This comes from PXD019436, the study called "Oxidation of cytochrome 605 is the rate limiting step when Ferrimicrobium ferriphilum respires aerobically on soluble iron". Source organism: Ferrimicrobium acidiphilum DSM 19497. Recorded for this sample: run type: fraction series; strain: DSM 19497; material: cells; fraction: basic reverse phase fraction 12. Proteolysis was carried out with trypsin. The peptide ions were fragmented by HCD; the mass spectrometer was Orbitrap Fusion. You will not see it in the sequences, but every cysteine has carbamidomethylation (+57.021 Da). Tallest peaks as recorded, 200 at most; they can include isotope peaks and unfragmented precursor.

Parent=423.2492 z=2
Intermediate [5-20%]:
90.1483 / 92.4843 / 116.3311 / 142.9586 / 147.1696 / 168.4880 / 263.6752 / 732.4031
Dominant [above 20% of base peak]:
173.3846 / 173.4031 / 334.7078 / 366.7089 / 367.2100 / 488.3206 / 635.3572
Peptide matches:
- IPM(+15.99)SLIR 98%
Modifications: oxidation on M3; Calculated monoisotopic mass: 844.4841 Da; Taxon: Ferrimicrobium acidiphilum; Neutral mass: 844.484 Da; Residues the ladder does not order: S4-R7
Peaks accounted for:
334.7078 → y6-CH4SO++
366.7089 → y6++
367.2100 → y6++ 13C
488.3206 → y4+
635.3572 → y5+
732.4031 → y6+